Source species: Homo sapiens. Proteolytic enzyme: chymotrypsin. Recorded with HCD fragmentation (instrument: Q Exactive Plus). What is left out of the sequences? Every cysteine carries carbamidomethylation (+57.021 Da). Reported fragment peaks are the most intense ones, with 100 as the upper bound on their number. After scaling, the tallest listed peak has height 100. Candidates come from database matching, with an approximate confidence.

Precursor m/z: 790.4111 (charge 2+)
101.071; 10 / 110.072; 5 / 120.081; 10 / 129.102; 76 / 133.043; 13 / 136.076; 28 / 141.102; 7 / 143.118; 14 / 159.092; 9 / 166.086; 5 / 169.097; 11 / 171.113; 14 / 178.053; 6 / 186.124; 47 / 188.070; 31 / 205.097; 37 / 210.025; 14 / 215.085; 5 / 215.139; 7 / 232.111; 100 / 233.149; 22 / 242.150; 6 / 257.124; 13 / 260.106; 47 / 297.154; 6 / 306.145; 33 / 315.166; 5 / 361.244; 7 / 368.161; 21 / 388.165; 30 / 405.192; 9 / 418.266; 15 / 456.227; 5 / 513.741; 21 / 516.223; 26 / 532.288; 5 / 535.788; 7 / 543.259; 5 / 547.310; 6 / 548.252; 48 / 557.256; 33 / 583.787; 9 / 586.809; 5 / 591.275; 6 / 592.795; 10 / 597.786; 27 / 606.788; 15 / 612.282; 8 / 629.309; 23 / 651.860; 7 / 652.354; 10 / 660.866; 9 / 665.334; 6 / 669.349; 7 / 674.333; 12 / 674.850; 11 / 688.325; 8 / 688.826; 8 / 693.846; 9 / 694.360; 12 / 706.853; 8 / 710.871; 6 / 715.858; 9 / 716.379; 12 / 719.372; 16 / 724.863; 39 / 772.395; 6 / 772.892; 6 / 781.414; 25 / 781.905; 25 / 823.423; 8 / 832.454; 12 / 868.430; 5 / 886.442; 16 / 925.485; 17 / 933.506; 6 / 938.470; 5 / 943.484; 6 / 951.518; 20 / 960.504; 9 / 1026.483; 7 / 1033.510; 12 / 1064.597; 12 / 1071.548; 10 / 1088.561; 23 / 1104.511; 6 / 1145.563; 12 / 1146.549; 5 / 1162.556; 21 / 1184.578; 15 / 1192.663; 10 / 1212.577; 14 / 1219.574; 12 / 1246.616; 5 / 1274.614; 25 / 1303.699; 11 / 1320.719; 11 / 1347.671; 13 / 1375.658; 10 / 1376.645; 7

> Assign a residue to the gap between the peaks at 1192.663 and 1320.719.
Delta = 128.056; match: glutamine (Q) (residue mass 128.059).

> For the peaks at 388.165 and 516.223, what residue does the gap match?
Observed difference: 128.058. Matching residue: glutamine (Q). Residue mass: 128.059.

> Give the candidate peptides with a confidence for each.
1) CVQQLKEFEGKTL, 0.99

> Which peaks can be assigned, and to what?
233.149 y2, 361.244 y3, 418.266 y4, 547.310 y5, 823.423 y7, 951.518 y8, 1064.597 y9, 1192.663 y10, 1320.719 y11, 660.866 y11^2+, 260.106 b2, 388.165 b3, 516.223 b4, 629.309 b5, 886.442 b7, 1033.510 b8, 1162.556 b9, 1219.574 b10, 1347.671 b11, 674.333 b11^2+, 724.863 b12^2+, 215.139 y2-H2O, 933.506 y8-H2O, 1303.699 y11-NH3, 651.860 y11-H2O^2+, 652.354 y11-NH3^2+, 612.282 b5-NH3, 868.430 b7-H2O, 665.334 b11-H2O^2+, 715.858 b12-H2O^2+, 133.043 a1, 232.111 a2, 781.414 p-H2O^2+, 781.905 p-NH3^2+, 186.124 int. GK, 242.150 int. QL, 257.124 int. QQ, 297.154 int. EGK-H2O, 315.166 int. EGK, 101.071 imm Q, 120.081 imm F

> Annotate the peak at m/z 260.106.
Identity of m/z 260.106: b2 - the first 2 residues (CV), charge 1+.

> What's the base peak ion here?
The m/z 232.111 peak is a2, meaning the first 2 residues (CV), charge 1+, minus CO.

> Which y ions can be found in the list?
y2, y3, y4, y5, y7, y8, y9, y10 and y11.